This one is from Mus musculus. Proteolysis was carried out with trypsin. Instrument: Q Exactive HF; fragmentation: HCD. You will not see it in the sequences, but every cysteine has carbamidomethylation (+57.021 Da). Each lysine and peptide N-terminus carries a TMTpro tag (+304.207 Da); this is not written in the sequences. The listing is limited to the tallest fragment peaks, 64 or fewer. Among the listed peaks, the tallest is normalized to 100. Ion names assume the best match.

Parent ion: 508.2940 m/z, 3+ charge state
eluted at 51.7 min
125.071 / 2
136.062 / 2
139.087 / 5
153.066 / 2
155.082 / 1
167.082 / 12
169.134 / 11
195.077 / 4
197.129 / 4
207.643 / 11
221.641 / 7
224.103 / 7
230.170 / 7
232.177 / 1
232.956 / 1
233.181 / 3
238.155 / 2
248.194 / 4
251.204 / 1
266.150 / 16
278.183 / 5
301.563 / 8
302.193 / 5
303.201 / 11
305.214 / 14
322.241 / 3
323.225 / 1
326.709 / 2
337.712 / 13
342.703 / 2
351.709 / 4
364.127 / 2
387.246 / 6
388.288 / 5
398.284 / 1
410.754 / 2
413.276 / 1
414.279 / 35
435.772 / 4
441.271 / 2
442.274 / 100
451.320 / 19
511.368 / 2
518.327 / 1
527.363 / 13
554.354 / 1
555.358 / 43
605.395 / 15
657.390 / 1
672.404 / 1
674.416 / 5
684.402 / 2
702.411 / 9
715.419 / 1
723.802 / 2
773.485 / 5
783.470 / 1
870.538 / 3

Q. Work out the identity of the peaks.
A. y1+ +K 451.320 | y3+ +PG 605.395 | y3++ 303.201 | b1+ +H 442.274 | b1++ 221.641 | b2+ +L 555.358 | b2++ 278.183 | b3++ +P 326.709 | y4-H3PO4+ 674.416 | y4-H3PO4++ 337.712 | y5-H3PO4+ 773.485 | y5-H3PO4++ 387.246 | y6-H3PO4+ 870.538 | y6-H3PO4++ 435.772 | b5-H3PO4++ 410.754 | a1+ 414.279 | a2+ 527.363 | internal PG 155.082 | internal PV-CO 169.134 | internal PV 197.129 | internal PVS(ph) 364.127 | intact tag 305.214

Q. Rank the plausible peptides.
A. HLPVS(ph)PGK
P(correct): 0.95

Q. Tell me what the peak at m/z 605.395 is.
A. The ion y3+ gives the peak at m/z 605.395; it corresponds to the last 3 residues (PGK), charge 1+.

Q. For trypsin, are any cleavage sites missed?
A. No missed cleavages.

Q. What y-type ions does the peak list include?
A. y1 and y3.